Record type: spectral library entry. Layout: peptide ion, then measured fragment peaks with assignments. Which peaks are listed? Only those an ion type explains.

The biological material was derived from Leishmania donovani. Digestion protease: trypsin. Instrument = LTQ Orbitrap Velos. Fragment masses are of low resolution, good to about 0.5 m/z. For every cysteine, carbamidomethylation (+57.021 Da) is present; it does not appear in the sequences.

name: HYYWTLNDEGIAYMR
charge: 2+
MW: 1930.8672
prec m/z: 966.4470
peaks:
301.08:14 [b2]
446.02:35 [b3-18]
447.21:8 [b3-18+i]
469.22:5 [y3]
540.24:12 [y4]
622.29:7 [a4]
710.35:22 [y6]
733.34:7 [b5-18]
751.19:6 [b5]
839.36:21 [y7]
864.32:16 [b6]
1068.47:45 [y9]
1093.45:19 [b8]
1181.49:49 [y10]
1222.43:6 [b9]
1262.58:9 [b10-17]
1282.63:50 [y11]
1392.52:8 [b11]
1468.67:36 [y12]
1613.70:7 [y13-18]
1631.66:100 [y13]
1757.70:5 [b14]
Match confidence: 99%

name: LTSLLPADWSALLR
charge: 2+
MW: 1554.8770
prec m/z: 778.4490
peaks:
397.18:10 [b4-18]
415.27:6 [b4]
500.36:4 [a5]
510.23:17 [b5-18]
514.71:2 [y9(2+)]
528.34:10 [b5]
662.42:2 [y12-18(2+)]
745.46:3 [y6]
860.47:4 [y7]
931.41:2 [y8]
1028.60:100 [y9]
1268.61:2 [b12]
1381.74:3 [b13]
Match confidence: 99%

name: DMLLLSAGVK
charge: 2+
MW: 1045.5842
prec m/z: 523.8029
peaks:
219.05:30 [a2]
228.14:10 [y2-18]
247.04:43 [b2]
360.11:52 [b3]
374.22:23 [y4]
461.26:41 [y5]
473.20:52 [b4]
574.34:100 [y6]
586.35:22 [b5]
655.39:8 [b6-18]
673.22:9 [b6]
687.41:79 [y7]
800.53:58 [y8]
900.51:12 [b9]
Match confidence: 99%

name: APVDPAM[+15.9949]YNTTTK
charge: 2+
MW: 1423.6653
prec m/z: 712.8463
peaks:
268.12:6 [b3]
349.14:5 [y3]
383.16:28 [b4]
450.23:6 [y4]
677.46:9 [y12(2+)]
727.35:15 [y6]
945.49:17 [y8]
1024.37:5 [y9-18]
1042.50:100 [y9]
1157.44:23 [y10]
1256.47:13 [y11]
Match confidence: 99%

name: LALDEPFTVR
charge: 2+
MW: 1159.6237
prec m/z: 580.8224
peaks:
185.07:20 [b2]
274.29:7 [y2]
298.10:9 [b3]
358.12:15 [y3-17]
375.25:8 [y3]
395.26:5 [b4-18]
413.24:15 [b4]
514.30:9 [a5]
542.27:20 [b5]
619.30:100 [y5]
748.31:45 [y6]
863.38:61 [y7]
976.46:49 [y8]
Match confidence: 99%